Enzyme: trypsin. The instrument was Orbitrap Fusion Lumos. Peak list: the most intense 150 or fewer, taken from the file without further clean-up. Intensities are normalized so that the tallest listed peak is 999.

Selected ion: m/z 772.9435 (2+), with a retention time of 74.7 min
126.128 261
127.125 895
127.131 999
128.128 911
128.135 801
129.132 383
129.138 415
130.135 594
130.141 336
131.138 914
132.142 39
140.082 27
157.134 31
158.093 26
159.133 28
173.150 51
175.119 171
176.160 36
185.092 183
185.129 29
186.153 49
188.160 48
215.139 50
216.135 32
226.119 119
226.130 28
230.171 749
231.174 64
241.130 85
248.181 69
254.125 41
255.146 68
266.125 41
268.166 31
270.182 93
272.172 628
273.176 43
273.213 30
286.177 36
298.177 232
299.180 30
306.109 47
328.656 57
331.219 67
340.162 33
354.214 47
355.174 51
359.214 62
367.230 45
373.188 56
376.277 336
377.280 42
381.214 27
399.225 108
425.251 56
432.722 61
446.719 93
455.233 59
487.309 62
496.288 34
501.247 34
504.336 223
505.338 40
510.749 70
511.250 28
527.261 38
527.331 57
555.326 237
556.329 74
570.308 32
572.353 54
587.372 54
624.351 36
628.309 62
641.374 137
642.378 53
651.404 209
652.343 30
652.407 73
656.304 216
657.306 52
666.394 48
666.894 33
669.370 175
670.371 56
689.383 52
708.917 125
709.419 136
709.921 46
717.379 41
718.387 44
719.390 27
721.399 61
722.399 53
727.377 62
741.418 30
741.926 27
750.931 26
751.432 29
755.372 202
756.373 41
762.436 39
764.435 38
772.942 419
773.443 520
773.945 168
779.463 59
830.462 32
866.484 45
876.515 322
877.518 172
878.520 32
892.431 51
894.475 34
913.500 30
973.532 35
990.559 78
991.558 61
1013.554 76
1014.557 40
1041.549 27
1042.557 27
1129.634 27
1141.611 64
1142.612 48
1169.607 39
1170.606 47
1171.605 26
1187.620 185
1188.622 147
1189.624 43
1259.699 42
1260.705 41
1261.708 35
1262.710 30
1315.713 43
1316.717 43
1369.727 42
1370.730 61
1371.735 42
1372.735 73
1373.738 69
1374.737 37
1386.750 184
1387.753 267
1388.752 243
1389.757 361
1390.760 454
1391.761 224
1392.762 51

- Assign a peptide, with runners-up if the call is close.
  1. [Acetyl]-AALTRNPQFQK[TMT6plex] | 0.99

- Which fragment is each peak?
  376.28: y1, 504.34: y2, 651.40: y3, 779.46: y4, 876.52: y5, 990.56: y6, 624.35: y8(2+), 185.09: b2, 298.18: b3, 399.23: b4, 555.33: b5, 669.37: b6, 894.48: b8, 1041.55: b9, 1169.61: b10, 487.31: y2-NH3, 762.44: y4-NH3, 973.53: y6-NH3, 1129.63: y7-NH3, 381.21: b4-H2O, 652.34: b6-NH3, 270.18: a3, 527.33: a5, 641.37: a6, 866.48: a8, 1013.55: a9, 1141.61: a10, 764.44: precursor-NH3(2+), 772.94: precursor(2+), 268.17: int(ALT-H2O), 286.18: int(ALT), 340.16: int(NPQ), 373.19: int(PQF), 501.25: int(PQFQ), 230.17: whole tag, 126.13: tag reporter, 127.13: tag reporter, 127.13: tag reporter, 128.13: tag reporter, 128.14: tag reporter, 129.13: tag reporter, 129.14: tag reporter, 130.14: tag reporter, 130.14: tag reporter, 131.14: tag reporter, 132.14: tag reporter iso1, 231.17: whole tag iso1, 299.18: b3 iso1, 377.28: y1 iso1, 505.34: y2 iso1, 556.33: b5 iso1, 642.38: a6 iso1, 652.41: y3 iso1, 670.37: b6 iso1, 773.44: precursor(2+) iso1, 773.95: precursor(2+) iso2, 877.52: y5 iso1, 878.52: y5 iso2, 991.56: y6 iso1, 1014.56: a9 iso1, 1042.56: b9 iso1, 1142.61: a10 iso1, 1170.61: b10 iso1, 1171.61: b10 iso2

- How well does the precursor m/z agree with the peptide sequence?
  That is an error of +3.3 ppm, since the calculated m/z is 772.9410.